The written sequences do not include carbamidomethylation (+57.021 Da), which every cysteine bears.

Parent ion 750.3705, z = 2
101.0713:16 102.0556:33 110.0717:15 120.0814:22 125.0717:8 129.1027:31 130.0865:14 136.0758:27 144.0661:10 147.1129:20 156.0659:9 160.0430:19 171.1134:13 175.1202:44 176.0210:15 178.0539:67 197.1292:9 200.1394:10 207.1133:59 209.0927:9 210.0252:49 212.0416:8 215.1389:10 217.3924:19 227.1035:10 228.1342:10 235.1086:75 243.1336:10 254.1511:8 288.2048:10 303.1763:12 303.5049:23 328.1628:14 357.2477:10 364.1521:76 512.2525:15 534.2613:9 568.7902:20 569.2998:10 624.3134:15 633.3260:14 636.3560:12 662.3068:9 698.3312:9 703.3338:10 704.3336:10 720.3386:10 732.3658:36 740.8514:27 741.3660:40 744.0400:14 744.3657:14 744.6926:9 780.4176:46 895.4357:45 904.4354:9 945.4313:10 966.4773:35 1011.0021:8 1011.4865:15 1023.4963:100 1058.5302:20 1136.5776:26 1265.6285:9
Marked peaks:
y1 +R 175.1202
y2 +L 288.2048
y6 636.3560
y8 +GS 780.4176
y9 +D 895.4357
y10 +A 966.4773
y11 +G 1023.4963
y11^2 512.2525
y12 +L 1136.5776
y12^2 568.7902
y13 +E 1265.6285
y13^2 633.3260
b2 +SF 235.1086
b3 +E 364.1521
b5 +LG 534.2613
y13-H2O^2 624.3134
y14-NH3^2 698.3312
a2 207.1133
parent-H2O^2 741.3660
int(LG) 171.1134
int(EL-CO) 215.1389
int(EL) 243.1336
imm. E 102.0556
imm. H 110.0717
imm. F 120.0814
Sequence: SFELGADGSGGPHLR, probability 0.99
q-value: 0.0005 | Source protein: Beta-ketoacyl-[acyl-carrier-protein] synthase III (fabH, A0ABT6THI1)

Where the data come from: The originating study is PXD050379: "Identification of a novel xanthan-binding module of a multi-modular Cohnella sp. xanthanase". Sample: Cohnella sp. Conditions of this sample: strain: 56 VKM B-36720; genome: JAZDQE000000000; material: culture supernatant (secretome); extract: in-gel tryptic digest. Digestion protease: trypsin. The peptide ions were fragmented by HCD; the mass spectrometer was Q Exactive HF.